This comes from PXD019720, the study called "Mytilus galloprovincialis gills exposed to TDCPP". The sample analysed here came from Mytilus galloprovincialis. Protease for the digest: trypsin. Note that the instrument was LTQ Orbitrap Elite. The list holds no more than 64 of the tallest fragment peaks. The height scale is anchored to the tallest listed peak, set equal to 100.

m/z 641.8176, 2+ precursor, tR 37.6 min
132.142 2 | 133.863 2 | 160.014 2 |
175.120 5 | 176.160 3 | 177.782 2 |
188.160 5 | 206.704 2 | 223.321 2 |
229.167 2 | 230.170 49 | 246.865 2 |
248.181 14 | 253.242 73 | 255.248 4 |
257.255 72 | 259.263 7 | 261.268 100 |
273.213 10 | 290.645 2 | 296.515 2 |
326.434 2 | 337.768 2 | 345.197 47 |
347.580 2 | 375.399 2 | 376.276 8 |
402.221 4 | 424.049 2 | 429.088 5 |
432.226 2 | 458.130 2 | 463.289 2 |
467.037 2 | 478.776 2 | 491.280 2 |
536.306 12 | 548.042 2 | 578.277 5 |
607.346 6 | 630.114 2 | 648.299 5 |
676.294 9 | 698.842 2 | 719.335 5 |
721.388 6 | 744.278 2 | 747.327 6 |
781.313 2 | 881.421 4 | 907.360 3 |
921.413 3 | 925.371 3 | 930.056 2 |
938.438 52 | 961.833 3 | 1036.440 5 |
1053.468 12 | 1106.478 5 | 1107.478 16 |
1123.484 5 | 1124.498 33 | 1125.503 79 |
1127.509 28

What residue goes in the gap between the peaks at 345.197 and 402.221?
The difference is 57.024, which corresponds to glycine (G), residue mass 57.021.

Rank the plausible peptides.
1) (+229.16)-N(+0.98)GC(+57.02)NAC(+57.02)K(+229.16) (prob. 99%)

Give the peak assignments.
230.17  tag ion
345.20  b1
376.28  y1
402.22  b2
536.31  y2
607.35  y3
648.30  a4
676.29  b4
719.34  a5
721.39  y4
747.33  b5
881.42  y5
907.36  b6
921.41  y6-17
938.44  y6